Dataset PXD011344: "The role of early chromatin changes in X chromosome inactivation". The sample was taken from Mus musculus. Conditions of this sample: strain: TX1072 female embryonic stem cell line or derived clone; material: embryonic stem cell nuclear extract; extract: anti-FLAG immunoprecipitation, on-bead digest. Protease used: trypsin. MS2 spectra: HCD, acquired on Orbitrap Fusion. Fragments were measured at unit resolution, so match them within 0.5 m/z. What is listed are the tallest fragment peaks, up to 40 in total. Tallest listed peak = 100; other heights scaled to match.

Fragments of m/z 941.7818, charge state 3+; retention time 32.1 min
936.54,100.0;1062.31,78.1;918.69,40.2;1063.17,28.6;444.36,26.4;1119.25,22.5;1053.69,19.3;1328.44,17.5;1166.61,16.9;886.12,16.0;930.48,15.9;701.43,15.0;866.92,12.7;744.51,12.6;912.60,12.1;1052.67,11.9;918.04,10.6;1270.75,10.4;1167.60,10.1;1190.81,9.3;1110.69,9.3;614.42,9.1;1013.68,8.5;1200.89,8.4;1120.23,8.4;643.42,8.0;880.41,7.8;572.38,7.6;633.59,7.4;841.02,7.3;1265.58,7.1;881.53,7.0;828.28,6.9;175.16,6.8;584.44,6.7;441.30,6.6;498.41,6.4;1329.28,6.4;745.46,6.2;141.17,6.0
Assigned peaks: 175.16 [y1 +R]; 444.36 [y4 +PAT]; 572.38 [y5 +Q]; 643.42 [y6 +A]; 744.51 [y7 +T]; 441.30 [y8++ +H]; 498.41 [y9++ +N]; 1052.67 [y10 +G]; 1166.61 [y11 +N]; 633.59 [y12++ +V]; 1062.31 [y21++]; 1119.25 [y22++ +N]; 1200.89 [y23++ +Y]; 866.92 [y25+++ +PT]; 1328.44 [y26++ +G]; 886.12 [y26+++]; 701.43 [b7]; 1190.81 [b24++]; 141.17 [a2]; 1013.68 [y20++ or b11]; 745.46 [y7 M+1]; 1167.60 [y11 M+1]
Suggested sequence: APGPTYNPGSAESESLVNGNHTAQPATR
Confidence: 99%
Calculated monoisotopic mass: 2822.3220 Da
Precursor error: +0.6 ppm
Intensity explained: 51%
Bonds covered: 15 of 27
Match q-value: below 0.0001
Residues whose order the peaks leave open: A1-P2, P4-T5, P8-L16, P25-T27